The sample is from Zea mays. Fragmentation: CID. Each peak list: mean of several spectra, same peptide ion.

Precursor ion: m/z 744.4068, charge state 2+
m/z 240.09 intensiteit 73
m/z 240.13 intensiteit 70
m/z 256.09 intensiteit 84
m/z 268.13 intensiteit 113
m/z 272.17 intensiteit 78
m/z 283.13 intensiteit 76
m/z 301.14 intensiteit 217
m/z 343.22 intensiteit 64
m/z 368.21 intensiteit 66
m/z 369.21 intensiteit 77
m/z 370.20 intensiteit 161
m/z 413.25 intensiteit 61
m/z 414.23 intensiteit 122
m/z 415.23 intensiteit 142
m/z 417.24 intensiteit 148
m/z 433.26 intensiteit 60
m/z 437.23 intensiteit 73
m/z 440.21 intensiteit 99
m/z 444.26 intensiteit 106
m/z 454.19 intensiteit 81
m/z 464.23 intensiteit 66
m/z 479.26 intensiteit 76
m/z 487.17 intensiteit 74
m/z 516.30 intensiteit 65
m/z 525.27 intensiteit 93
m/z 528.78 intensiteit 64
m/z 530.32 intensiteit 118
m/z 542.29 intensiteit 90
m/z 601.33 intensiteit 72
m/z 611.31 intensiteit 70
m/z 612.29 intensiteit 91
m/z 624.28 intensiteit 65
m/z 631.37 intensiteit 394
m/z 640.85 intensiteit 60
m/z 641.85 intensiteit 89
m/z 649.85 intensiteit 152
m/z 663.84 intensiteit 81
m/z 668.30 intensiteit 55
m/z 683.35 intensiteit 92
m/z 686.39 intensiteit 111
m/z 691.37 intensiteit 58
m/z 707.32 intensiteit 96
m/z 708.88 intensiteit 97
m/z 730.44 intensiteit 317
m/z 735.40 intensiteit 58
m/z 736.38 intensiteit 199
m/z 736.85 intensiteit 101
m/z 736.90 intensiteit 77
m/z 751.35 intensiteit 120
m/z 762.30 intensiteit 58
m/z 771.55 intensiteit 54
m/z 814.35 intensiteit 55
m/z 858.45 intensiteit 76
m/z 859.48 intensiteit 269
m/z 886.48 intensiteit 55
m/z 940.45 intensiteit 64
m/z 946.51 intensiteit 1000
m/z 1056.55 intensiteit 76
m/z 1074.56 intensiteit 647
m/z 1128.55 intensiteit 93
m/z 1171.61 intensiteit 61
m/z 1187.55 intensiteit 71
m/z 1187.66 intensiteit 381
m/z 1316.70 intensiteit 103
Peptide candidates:
* ATQLQSEVTLLER, probability 0.99
Chemical formula: C63H110N18O23
Bond coverage: 9 of 12
Residues the ladder does not order: T2-Q3, L11-R13
Assignments:
m/z 240.09 intensiteit 73 <none>
m/z 240.13 intensiteit 70 <none>
m/z 256.09 intensiteit 84 <none>
m/z 268.13 intensiteit 113 <none>
m/z 272.17 intensiteit 78 <none>
m/z 283.13 intensiteit 76 <b3-H2O+>
m/z 301.14 intensiteit 217 <b3+>
m/z 343.22 intensiteit 64 <none>
m/z 368.21 intensiteit 66 <none>
m/z 369.21 intensiteit 77 <none>
m/z 370.20 intensiteit 161 <internal-QLQ>
m/z 413.25 intensiteit 61 <none>
m/z 414.23 intensiteit 122 <b4+>
m/z 415.23 intensiteit 142 <none>
m/z 417.24 intensiteit 148 <y3+>
m/z 433.26 intensiteit 60 <none>
m/z 437.23 intensiteit 73 <none>
m/z 440.21 intensiteit 99 <none>
m/z 444.26 intensiteit 106 <none>
m/z 454.19 intensiteit 81 <none>
m/z 464.23 intensiteit 66 <none>
m/z 479.26 intensiteit 76 <none>
m/z 487.17 intensiteit 74 <none>
m/z 516.30 intensiteit 65 <none>
m/z 525.27 intensiteit 93 <b5-NH3+>
m/z 528.78 intensiteit 64 <y9-H2O++>
m/z 530.32 intensiteit 118 <y4+>
m/z 542.29 intensiteit 90 <b5+>
m/z 601.33 intensiteit 72 <none>
m/z 611.31 intensiteit 70 <b6-H2O+>
m/z 612.29 intensiteit 91 <b6-NH3+>
m/z 624.28 intensiteit 65 <none>
m/z 631.37 intensiteit 394 <y5+>
m/z 640.85 intensiteit 60 <none>
m/z 641.85 intensiteit 89 <none>
m/z 649.85 intensiteit 152 <y11-NH3++>
m/z 663.84 intensiteit 81 <none>
m/z 668.30 intensiteit 55 <none>
m/z 683.35 intensiteit 92 <none>
m/z 686.39 intensiteit 111 <none>
m/z 691.37 intensiteit 58 <none>
m/z 707.32 intensiteit 96 <none>
m/z 708.88 intensiteit 97 <y12++>
m/z 730.44 intensiteit 317 <y6+>
m/z 735.40 intensiteit 58 <precursor-H2O++>
m/z 736.38 intensiteit 199 <none>
m/z 736.85 intensiteit 101 <none>
m/z 736.90 intensiteit 77 <none>
m/z 751.35 intensiteit 120 <none>
m/z 762.30 intensiteit 58 <none>
m/z 771.55 intensiteit 54 <none>
m/z 814.35 intensiteit 55 <none>
m/z 858.45 intensiteit 76 <none>
m/z 859.48 intensiteit 269 <y7+>
m/z 886.48 intensiteit 55 <none>
m/z 940.45 intensiteit 64 <b9-H2O+>
m/z 946.51 intensiteit 1000 <y8+>
m/z 1056.55 intensiteit 76 <y9-H2O+>
m/z 1074.56 intensiteit 647 <y9+>
m/z 1128.55 intensiteit 93 <none>
m/z 1171.61 intensiteit 61 <none>
m/z 1187.55 intensiteit 71 <none>
m/z 1187.66 intensiteit 381 <y10+>
m/z 1316.70 intensiteit 103 <none>